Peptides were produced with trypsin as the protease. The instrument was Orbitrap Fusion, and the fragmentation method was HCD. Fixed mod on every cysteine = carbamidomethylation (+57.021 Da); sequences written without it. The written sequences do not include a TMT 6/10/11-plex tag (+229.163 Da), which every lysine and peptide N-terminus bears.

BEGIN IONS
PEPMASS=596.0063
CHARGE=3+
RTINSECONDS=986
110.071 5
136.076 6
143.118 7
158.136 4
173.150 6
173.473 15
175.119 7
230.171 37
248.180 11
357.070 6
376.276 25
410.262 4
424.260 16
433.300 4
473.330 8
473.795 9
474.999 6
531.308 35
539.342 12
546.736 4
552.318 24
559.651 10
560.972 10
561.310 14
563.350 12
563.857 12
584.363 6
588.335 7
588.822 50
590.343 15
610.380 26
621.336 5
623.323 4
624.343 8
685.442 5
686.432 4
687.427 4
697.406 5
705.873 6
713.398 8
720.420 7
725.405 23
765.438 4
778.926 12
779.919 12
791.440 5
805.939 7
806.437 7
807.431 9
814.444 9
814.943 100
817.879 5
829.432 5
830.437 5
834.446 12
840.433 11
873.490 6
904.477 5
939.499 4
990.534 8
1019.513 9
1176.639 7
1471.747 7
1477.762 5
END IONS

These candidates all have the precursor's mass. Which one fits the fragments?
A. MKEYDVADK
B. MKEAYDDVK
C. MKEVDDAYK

The answer is C, MKEVDDAYK. For the b and y ions, the match counts are 5 for A, 5 for B and 14 for C.

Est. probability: 99%
Peak labels:
588.822 b(6) 2+
230.171 tag ion
531.308 b(5) 2+
610.380 y(3)
376.276 y(1)
725.405 y(4)
424.260 b(3) 2+
539.342 y(2)
840.433 y(5)
473.795 b(4) 2+
713.398 y(8) 2+
624.343 b(7) 2+
1176.639 b(6)
136.076 imm. Y
705.873 b(8) 2+
939.499 y(6)